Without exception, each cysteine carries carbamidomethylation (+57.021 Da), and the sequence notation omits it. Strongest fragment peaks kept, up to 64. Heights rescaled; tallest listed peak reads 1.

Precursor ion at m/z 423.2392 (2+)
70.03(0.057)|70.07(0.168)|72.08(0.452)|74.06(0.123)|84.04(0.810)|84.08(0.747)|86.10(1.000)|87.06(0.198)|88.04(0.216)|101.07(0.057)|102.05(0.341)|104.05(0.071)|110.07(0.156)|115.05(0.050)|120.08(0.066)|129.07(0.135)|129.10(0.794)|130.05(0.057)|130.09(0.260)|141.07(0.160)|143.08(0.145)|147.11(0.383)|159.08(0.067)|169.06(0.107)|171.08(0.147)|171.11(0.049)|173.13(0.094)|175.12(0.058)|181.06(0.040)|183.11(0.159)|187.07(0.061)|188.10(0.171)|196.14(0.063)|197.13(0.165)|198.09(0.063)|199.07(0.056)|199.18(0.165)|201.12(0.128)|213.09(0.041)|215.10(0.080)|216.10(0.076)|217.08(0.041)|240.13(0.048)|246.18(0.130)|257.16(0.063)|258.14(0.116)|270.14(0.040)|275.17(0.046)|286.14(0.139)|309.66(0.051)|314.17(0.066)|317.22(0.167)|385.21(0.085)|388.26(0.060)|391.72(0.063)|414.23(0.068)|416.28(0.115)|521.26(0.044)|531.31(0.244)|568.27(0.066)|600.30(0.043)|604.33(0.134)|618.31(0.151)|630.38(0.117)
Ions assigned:
y1	147.11
y2	246.18
y3	317.22
y4	416.28
y5	531.31
y6	630.38
b2	216.10
b6	600.30
y1-18	129.10
y1-17	130.09
b2-18	198.09
b2-17	199.07
a1	87.06
a2	188.10
parent-18^2	414.23
internal DVA	286.14
internal VDV	314.17
internal VDVA	385.21
Imm-V	72.08
Imm-T	74.06
Imm-K-17	84.08
Imm-D	88.04
Ranking:
* NTVDVAVK [99%]
Elemental formula: C36H64N10O13 | Theoretical neutral mass: 844.4654 Da | Precursor error: -1.9 ppm | Share of listed intensity explained: 46% | Bonds covered: 6 of 7 | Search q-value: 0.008 | From protein: Tyrosine-protein kinase (MEDL_53516, A0A8S3U615) | Taxon: Mytilus edulis | Precursor neutral mass: 844.464 Da

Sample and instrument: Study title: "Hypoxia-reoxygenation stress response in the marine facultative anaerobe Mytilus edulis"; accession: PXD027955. Sample source (organism): Mytilus edulis. Sample details: material: digestive gland mitochondria; extract: phosphoprotein enrichment; treatment: normoxic control. The proteins had been digested by trypsin. Which instrument? Q Exactive.